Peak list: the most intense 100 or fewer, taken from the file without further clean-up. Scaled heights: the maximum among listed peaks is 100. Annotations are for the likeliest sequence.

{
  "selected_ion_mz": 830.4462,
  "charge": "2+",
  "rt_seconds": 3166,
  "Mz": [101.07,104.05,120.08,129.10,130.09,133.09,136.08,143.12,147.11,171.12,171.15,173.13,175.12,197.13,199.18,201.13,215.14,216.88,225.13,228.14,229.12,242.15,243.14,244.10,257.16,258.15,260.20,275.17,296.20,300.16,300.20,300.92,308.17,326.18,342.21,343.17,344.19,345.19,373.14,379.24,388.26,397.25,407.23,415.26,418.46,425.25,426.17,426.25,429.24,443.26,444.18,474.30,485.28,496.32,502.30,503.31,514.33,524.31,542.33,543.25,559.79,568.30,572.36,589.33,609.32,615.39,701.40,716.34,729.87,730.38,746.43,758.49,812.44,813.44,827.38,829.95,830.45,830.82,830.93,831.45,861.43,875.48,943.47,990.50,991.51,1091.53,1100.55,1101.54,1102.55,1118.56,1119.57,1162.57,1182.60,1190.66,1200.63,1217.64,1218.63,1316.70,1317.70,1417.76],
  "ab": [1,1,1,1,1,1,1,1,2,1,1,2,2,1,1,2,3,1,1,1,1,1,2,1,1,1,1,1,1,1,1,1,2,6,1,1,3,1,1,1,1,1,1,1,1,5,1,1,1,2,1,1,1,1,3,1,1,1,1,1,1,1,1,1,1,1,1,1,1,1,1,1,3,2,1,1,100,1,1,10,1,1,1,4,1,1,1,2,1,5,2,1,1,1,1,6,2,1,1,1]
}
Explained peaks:
830.45 → p++
326.18 → b3-H2O
1217.64 → y10
1118.56 → y9
425.25 → b4-H2O
990.50 → y8
215.14 → a2
344.19 → b3
502.30 → y4
243.14 → b2
1218.63 → y10 isotope
1101.54 → y9-NH3
201.13 → internal TV
443.26 → b4
1119.57 → y9 isotope
173.13 → internal TV-CO
147.11 → y1
275.17 → y2
615.39 → y5
1316.70 → y11
746.43 → y6
875.48 → y7
991.51 → y8 isotope
258.15 → y2-NH3
225.13 → b2-H2O
228.14 → internal VQ
524.31 → b5-H2O
129.10 → y1-H2O
388.26 → y3
1100.55 → y9-H2O
1417.76 → y12
415.26 → a4
257.16 → y2-H2O
426.25 → b4-H2O isotope
1102.55 → y9-NH3 isotope
244.10 → internal QD
429.24 → y7-H2O++
1317.70 → y11 isotope
101.07 → Q immonium
300.20 → internal TVV
130.09 → y1-NH3
373.14 → internal QDE
609.32 → y10++
343.17 → internal VQD
485.28 → y4-NH3
503.31 → y4 isotope
242.15 → internal IQ
104.05 → M immonium
345.19 → b3 isotope
559.79 → y9++
Likeliest peptide: ELTVVQDEMLNIQK [99%]
Monoisotopic mass: 1658.8549 Da
Precursor error: +13.8 ppm
Intensity explained: 79%
Backbone bonds with an ion: 12 of 13
Protein's organism: Carnobacterium divergens
Measured neutral mass: 1658.878 Da
Order taken from the database: E1-L2

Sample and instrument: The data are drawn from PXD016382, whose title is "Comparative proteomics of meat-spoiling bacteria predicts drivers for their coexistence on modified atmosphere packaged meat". The sample: material: bacterial cells; medium: meat simulation medium; time: exponential growth phase. Digest: trypsin. The instrument was Q Exactive HF-X, and the fragmentation method was HCD.